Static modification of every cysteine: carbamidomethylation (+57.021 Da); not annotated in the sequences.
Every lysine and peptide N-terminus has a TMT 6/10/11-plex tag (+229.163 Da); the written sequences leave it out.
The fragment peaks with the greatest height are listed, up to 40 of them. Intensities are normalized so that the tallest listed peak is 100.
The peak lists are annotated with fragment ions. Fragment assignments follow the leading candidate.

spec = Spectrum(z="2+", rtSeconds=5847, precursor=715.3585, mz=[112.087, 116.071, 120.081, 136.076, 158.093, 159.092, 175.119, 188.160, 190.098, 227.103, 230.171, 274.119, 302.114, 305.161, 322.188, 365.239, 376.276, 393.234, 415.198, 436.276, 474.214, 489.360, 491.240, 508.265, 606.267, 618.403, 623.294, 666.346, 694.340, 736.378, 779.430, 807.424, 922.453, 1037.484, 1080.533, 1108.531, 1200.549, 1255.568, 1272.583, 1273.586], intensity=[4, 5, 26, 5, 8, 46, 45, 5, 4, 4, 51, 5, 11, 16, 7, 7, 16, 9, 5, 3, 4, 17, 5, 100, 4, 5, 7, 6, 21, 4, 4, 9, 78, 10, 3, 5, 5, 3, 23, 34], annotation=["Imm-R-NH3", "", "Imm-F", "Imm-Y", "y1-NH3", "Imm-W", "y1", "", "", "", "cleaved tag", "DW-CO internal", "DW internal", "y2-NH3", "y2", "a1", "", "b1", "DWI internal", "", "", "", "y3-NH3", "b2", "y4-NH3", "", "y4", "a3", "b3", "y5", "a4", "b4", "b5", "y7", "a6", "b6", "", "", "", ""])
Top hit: YDWIDWFR
Match probability: 99%
Formula: C68[13C]4H93N14[15N]O16 | Calculated mass: 1428.7029 Da | Intensity explained: 79% | Bond coverage: 7 of 7 | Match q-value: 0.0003 | From protein: Peptidase M14, carboxypeptidase A (SEC0015, Q8KPU3) | Protein's organism: Synechococcus elongatus

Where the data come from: The sample was obtained from Synechococcus elongatus PCC 7942 = FACHB-805. Conditions of this sample: strain: PCC 7942; time: dawn; extract: insoluble pellet fraction. Proteolysis was carried out with trypsin. Spectra were recorded on Orbitrap Fusion Lumos using HCD fragmentation.